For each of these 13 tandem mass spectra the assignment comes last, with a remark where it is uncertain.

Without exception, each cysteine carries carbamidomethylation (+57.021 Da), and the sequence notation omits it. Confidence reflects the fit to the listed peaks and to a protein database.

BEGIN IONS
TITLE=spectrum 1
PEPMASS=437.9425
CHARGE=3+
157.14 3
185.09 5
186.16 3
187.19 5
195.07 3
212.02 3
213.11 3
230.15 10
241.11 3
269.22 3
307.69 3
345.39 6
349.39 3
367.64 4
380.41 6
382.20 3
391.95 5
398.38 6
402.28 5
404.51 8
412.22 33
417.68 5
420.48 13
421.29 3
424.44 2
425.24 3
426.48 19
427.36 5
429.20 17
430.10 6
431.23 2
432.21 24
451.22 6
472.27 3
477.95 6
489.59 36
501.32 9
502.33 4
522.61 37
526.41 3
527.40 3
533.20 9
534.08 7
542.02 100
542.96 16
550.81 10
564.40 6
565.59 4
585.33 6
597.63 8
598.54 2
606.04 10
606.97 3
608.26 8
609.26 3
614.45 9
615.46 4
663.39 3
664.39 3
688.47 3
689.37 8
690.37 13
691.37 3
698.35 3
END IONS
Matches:
* TQQNILIVVRK: 99%
Modifications: none
Mass error: +1.7 ppm
Explained intensity: 33%
Precursor neutral mass: 1310.806 Da
Marked peaks: 230.15: b2, 402.28: y3, 432.21: prec-H2O 3+, 472.27: b4, 501.32: y4, 502.33: y4 isotope, 542.02: y9 2+, 585.33: b5, 606.04: y10 2+, 614.45: y5, 615.46: y5 isotope, 698.35: b6

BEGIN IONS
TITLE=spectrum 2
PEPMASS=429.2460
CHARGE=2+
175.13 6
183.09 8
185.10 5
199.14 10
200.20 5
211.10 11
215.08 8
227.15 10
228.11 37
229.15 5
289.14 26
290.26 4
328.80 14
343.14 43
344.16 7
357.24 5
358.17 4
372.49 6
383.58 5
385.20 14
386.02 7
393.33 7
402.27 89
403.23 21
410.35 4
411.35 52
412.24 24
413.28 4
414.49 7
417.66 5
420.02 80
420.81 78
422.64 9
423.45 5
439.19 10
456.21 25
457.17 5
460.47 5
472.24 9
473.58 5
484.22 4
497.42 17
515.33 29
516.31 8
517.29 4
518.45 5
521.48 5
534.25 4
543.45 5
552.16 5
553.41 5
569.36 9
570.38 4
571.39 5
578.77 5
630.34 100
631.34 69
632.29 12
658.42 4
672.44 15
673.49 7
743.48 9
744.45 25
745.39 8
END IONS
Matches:
* LNDILNR: 99%
Modifications: none
Mass error: +0.9 ppm
Explained intensity: 52%
Protein's organism: Chlamydomonas reinhardtii
Precursor neutral mass: 856.477 Da
Marked peaks: 175.13: y1, 211.10: b2-NH3, 228.11: b2, 289.14: y2, 343.14: b3, 385.20: y3-NH3, 402.27: y3, 403.23: y3 isotope, 420.02: prec-H2O 2+, 439.19: b4-NH3, 456.21: b4, 457.17: b4 isotope, 515.33: y4, 516.31: y4 isotope, 569.36: b5, 570.38: b5 isotope, 630.34: y5, 744.45: y6, 745.39: y6 isotope

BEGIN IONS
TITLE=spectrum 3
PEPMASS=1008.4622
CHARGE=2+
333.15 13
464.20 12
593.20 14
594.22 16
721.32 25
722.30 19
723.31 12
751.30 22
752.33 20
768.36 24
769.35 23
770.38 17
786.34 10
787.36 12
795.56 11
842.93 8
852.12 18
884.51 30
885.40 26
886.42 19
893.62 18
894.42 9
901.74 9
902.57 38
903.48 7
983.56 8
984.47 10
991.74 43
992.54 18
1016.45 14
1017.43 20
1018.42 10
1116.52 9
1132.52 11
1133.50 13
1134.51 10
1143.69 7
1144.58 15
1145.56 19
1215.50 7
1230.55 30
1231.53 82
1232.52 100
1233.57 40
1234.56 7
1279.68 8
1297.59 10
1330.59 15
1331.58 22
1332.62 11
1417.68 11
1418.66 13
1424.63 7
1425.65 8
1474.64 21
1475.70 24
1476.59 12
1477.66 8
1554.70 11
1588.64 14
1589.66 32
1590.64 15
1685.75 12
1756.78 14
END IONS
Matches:
* DVTLNGSVSQMYQEMASR: 90%
Modifications: none
Mass error: +0.5 ppm
Explained intensity: 17%
Protein's organism: Chlamydomonas reinhardtii
Precursor neutral mass: 2014.910 Da
Marked peaks: 333.15: y3, 464.20: y4, 593.20: y5, 721.32: y6, 768.36: b8-H2O, 786.34: b8, 884.51: y7, 901.74: y16 2+, 983.56: b10-H2O, 984.47: b10-NH3, 1132.52: b11, 1143.69: y9, 1230.55: y10

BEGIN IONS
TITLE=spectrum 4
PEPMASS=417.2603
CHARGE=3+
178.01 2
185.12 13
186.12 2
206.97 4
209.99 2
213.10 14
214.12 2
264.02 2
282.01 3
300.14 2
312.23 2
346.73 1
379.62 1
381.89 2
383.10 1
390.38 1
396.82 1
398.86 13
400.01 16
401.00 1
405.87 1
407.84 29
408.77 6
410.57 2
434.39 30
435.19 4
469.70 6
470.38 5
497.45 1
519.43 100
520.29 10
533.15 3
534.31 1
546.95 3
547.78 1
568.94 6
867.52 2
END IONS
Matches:
* LVVAPPHYIIK: 90%
Modifications: none
Mass error: -0.3 ppm
Explained intensity: 57%
Protein's organism: Chlamydomonas reinhardtii
Precursor neutral mass: 1248.759 Da
Marked peaks: 185.12: a2, 213.10: b2, 434.39: y7 2+, 469.70: y8 2+, 519.43: y9 2+, 568.94: y10 2+

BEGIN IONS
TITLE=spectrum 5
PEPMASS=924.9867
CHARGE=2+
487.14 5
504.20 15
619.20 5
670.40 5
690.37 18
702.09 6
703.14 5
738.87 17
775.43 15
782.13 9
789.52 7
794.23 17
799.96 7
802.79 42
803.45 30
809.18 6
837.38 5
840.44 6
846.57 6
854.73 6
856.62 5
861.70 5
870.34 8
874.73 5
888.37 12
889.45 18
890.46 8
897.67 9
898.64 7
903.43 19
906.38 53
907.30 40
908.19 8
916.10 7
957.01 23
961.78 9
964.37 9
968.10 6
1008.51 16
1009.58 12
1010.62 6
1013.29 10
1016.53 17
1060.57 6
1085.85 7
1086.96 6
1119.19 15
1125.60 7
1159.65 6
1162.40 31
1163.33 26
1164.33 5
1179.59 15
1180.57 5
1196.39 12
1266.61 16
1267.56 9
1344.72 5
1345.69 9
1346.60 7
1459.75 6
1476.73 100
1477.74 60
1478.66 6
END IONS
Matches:
* MIKPLSYLNVADNSGAR: 99%
Modifications: none
Mass error: +1.3 ppm
Explained intensity: 43%
Protein's organism: Chlamydomonas reinhardtii
Precursor neutral mass: 1847.959 Da
Marked peaks: 487.14: y5-NH3, 504.20: y5, 619.20: y6, 670.40: b6, 690.37: y7 or y13 2+, 738.87: y14 2+, 789.52: y8, 802.79: y15 2+ or b15 2+, 903.43: y9, 916.10: prec-H2O 2+, 1016.53: y10, 1060.57: b9, 1159.65: b10, 1179.59: y11, 1180.57: y11 isotope, 1266.61: y12, 1267.56: y12 isotope, 1345.69: b12, 1346.60: b12 isotope, 1476.73: y14, 1477.74: y14 isotope

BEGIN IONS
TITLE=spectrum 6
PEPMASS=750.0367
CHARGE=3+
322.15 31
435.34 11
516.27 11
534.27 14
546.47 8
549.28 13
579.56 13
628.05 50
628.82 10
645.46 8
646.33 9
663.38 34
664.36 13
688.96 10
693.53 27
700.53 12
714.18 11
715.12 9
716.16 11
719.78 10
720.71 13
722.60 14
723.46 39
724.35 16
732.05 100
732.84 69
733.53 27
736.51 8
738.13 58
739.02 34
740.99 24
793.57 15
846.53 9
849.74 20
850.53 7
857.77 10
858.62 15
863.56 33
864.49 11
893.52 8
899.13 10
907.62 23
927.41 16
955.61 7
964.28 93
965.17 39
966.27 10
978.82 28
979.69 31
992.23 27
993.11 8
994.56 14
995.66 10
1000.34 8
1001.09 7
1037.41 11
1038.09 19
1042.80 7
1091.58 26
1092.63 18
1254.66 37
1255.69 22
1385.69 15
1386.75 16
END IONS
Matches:
* FTEGVSEDIIYMLSNNLFR: 99%
Modifications: none
Mass error: +0.0 ppm
Explained intensity: 46%
Protein's organism: Chlamydomonas reinhardtii
Precursor neutral mass: 2247.088 Da
Marked peaks: 322.15: y2, 435.34: y3, 516.27: b5-H2O, 534.27: b5, 546.47: b10 2+, 549.28: y4, 579.56: y9 2+, 628.05: b11 2+, 645.46: y5-H2O, 663.38: y5, 664.36: y5 isotope, 693.53: b12 2+, 740.99: b13-H2O 2+ or y12-H2O 2+, 793.57: b14 2+, 846.53: y7-NH3, 863.56: y7, 864.49: y7 isotope, 907.62: y15 2+ or b16 2+, 964.28: b17 2+, 994.56: y8, 995.66: y8 isotope, 1037.41: b18 2+, 1042.80: y18-NH3 2+, 1091.58: b10, 1092.63: b10 isotope, 1254.66: b11, 1255.69: b11 isotope, 1385.69: b12, 1386.75: b12 isotope

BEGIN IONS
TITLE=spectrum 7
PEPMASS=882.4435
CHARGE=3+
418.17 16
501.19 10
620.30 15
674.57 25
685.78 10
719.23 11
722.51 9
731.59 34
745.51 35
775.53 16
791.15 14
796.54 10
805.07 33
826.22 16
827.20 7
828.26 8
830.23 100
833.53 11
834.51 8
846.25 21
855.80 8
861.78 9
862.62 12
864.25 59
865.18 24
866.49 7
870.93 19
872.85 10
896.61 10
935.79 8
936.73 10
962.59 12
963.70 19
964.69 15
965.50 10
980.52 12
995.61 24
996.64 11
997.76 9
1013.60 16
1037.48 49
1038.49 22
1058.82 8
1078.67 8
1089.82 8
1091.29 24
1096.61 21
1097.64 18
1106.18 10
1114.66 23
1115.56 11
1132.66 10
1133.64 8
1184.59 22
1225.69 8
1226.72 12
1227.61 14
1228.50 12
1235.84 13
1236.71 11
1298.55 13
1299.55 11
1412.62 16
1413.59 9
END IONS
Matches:
* LVVRPSPFVTHNNFGGGFVSDQDR: 99%
Modifications: none
Mass error: -2.3 ppm
Explained intensity: 45%
Protein's organism: Chlamydomonas reinhardtii
Precursor neutral mass: 2644.309 Da
Marked peaks: 418.17: y3, 620.30: y5, 674.57: b12 2+, 719.23: y6, 722.51: b13-H2O 2+, 731.59: b13 2+, 775.53: y14 2+, 805.07: b14 2+, 826.22: y15 2+, 833.53: b15 2+, 866.49: y7, 896.61: b8, 980.52: y9, 995.61: b9, 996.64: b9 isotope, 1013.60: b19 2+, 1037.48: y10, 1038.49: y10 isotope, 1078.67: b10-H2O, 1089.82: y20 2+, 1096.61: b10, 1097.64: b10 isotope, 1114.66: b21 2+, 1184.59: y11, 1298.55: y12, 1299.55: y12 isotope, 1412.62: y13, 1413.59: y13 isotope

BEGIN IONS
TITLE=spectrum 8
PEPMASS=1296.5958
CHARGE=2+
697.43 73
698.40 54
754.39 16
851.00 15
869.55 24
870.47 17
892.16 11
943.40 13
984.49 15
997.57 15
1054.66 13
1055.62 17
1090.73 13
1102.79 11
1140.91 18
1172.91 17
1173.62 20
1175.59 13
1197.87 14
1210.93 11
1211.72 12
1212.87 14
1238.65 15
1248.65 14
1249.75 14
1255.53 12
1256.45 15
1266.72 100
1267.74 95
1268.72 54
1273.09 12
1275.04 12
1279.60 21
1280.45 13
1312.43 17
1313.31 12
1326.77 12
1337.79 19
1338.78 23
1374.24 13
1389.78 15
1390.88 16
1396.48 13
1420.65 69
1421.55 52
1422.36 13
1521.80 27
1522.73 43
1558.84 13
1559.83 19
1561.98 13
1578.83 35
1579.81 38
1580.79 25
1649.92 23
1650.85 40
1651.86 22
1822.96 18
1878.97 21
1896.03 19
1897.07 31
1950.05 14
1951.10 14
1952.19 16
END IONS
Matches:
* QALTGGDGAGDAGPSAPNADGDPASGPLR: 90%
Modifications: none
Mass error: -3.0 ppm
Explained intensity: 45%
Protein's organism: Chlamydomonas reinhardtii
Precursor neutral mass: 2591.177 Da
Marked peaks: 697.43: y7, 754.39: b9-NH3, 869.55: y9, 870.47: y9 isotope, 943.40: b11, 984.49: y10, 997.57: b12-NH3, 1054.66: b13-NH3, 1055.62: y11, 1238.65: b15-NH3, 1248.65: y13-H2O, 1249.75: y13-H2O isotope, 1255.53: b15, 1266.72: y13, 1267.74: y13 isotope, 1326.77: b16, 1337.79: y14, 1521.80: y16, 1578.83: y17, 1579.81: y17 isotope, 1649.92: y18, 1878.97: b22-NH3, 1896.03: b22, 1950.05: y22, 1951.10: y22 isotope

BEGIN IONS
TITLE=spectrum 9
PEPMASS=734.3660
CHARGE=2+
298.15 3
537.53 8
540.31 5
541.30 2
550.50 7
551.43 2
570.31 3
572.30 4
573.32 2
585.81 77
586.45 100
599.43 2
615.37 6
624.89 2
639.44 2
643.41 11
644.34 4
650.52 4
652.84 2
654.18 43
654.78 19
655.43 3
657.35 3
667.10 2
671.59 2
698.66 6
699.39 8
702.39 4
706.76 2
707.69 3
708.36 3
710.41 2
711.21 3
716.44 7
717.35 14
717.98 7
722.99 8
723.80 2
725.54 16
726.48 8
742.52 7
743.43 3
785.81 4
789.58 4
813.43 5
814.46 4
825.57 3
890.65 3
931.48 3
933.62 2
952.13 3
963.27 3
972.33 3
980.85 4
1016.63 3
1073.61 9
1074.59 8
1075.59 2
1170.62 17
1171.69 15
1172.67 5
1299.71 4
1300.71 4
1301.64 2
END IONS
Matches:
* APEPPYAVAYAYR: 99%
Modifications: none
Mass error: -1.3 ppm
Explained intensity: 39%
Protein's organism: Chlamydomonas reinhardtii
Precursor neutral mass: 1466.717 Da
Marked peaks: 298.15: b3, 537.53: y9 2+, 572.30: y4, 585.81: y10 2+, 643.41: y5, 644.34: y5 isotope, 650.52: y11 2+, 708.36: b7-H2O, 725.54: prec-H2O 2+, 742.52: y6, 743.43: y6 isotope, 813.43: y7, 825.57: b8, 1073.61: y9, 1074.59: y9 isotope, 1170.62: y10, 1171.69: y10 isotope, 1299.71: y11, 1300.71: y11 isotope

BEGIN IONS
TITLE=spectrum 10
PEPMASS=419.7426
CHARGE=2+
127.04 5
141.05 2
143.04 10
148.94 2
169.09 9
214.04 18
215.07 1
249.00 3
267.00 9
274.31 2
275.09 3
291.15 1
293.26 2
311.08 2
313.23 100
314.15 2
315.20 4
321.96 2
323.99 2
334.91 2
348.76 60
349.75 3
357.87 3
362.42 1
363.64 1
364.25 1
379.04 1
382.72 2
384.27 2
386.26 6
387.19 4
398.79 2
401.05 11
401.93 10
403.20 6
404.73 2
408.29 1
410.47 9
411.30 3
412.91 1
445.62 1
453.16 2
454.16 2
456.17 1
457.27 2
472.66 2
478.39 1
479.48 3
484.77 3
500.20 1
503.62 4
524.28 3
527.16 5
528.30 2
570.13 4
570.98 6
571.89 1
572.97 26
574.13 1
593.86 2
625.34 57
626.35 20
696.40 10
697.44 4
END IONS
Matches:
* AAAPAAAPAK: 99%
Modifications: none
Mass error: -0.2 ppm
Explained intensity: 63%
Precursor neutral mass: 837.471 Da
Marked peaks: 143.04: b2, 214.04: b3, 293.26: b4-H2O, 311.08: b4, 313.23: y7 2+, 315.20: y3, 348.76: y8 2+, 386.26: y4, 453.16: b6, 524.28: b7, 625.34: y7, 626.35: y7 isotope, 696.40: y8, 697.44: y8 isotope

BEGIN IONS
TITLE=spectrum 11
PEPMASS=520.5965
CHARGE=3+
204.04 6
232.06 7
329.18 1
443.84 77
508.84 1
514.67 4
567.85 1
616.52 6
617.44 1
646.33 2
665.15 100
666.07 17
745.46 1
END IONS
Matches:
* CAPPPANTLSAHAPR: 60%
Precursor neutral mass: 1558.768 Da
Marked peaks: 204.04: a2, 232.06: b2, 329.18: b3, 443.84: y13 3+, 514.67: prec-H2O 3+, 616.52: y12 2+, 665.15: y13 2+

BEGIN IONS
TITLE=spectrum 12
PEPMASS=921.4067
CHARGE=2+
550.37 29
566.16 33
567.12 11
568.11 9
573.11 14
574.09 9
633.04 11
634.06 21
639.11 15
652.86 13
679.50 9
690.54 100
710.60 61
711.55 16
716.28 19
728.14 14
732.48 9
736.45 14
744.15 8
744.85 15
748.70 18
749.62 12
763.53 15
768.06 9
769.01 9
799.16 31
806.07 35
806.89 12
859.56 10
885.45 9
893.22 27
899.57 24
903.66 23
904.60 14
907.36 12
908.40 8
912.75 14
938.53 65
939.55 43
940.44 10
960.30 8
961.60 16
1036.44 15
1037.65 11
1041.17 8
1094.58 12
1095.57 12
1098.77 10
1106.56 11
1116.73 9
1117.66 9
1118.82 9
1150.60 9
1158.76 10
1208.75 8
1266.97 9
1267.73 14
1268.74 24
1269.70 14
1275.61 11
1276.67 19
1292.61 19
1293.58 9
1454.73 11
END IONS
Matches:
* NMAASCGNHYADVLYR: 99%
Modifications: only the fixed ones
Mass error: +0.2 ppm
Explained intensity: 24%
Protein's organism: Chlamydomonas reinhardtii
Precursor neutral mass: 1840.799 Da
Marked peaks: 550.37: y4, 728.14: y12 2+, 736.45: y6, 763.53: y13 2+, 799.16: y14 2+, 806.07: b8, 806.89: b8 isotope, 899.57: y7, 912.75: prec-H2O 2+, 1036.44: y8, 1106.56: b10, 1150.60: y9, 1292.61: b12, 1293.58: b12 isotope, 1454.73: y12

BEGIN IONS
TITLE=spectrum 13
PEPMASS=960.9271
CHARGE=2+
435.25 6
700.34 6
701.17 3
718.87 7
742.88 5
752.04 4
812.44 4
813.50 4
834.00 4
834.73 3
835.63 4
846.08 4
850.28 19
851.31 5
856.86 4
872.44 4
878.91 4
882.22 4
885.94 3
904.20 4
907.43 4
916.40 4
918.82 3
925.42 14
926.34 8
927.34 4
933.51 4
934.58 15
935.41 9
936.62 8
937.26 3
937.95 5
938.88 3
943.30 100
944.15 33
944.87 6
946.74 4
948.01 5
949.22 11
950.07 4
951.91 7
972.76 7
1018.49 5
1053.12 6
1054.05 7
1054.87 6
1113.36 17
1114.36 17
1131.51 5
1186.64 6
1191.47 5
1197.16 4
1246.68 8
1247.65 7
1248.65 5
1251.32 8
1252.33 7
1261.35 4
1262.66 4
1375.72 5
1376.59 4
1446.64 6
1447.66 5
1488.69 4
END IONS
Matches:
* TGGAGMANADDFIAGYFDK: 90%
Modifications: none
Mass error: +1.9 ppm
Explained intensity: 33%
Protein's organism: Chlamydomonas reinhardtii
Precursor neutral mass: 1919.840 Da
Marked peaks: 700.34: y6, 701.17: y6 isotope, 813.50: y7, 943.30: b11-H2O, 944.15: b11-H2O isotope, 1375.72: y12, 1376.59: y12 isotope, 1446.64: y13, 1447.66: y13 isotope

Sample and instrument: Material from Chlamydomonas reinhardtii was analysed. The protein sample was treated with trypsin for digestion. Fragment m/z values are accurate only to about 0.5.